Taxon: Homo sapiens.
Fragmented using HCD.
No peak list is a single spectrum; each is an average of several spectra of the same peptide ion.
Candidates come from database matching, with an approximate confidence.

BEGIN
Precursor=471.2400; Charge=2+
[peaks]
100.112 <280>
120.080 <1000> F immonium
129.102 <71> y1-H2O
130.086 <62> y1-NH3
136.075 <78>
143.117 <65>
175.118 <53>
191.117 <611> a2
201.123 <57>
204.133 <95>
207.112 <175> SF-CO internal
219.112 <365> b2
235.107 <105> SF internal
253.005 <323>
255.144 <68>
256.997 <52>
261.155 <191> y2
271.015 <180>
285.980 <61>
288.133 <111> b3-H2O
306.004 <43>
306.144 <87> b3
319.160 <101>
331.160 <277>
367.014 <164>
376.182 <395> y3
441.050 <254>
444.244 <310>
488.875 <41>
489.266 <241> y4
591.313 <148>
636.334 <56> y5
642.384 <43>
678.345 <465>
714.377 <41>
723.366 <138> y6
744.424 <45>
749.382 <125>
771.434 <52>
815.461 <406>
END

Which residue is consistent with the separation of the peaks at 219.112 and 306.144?
Peak-to-peak difference 87.032; matches serine (S), residue mass 87.032.

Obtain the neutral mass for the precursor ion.
Take the m/z, subtract 1.00728, multiply what remains by 2, and you get 940.465 Da.

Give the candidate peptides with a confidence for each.
FASFIDNK
Confidence: confident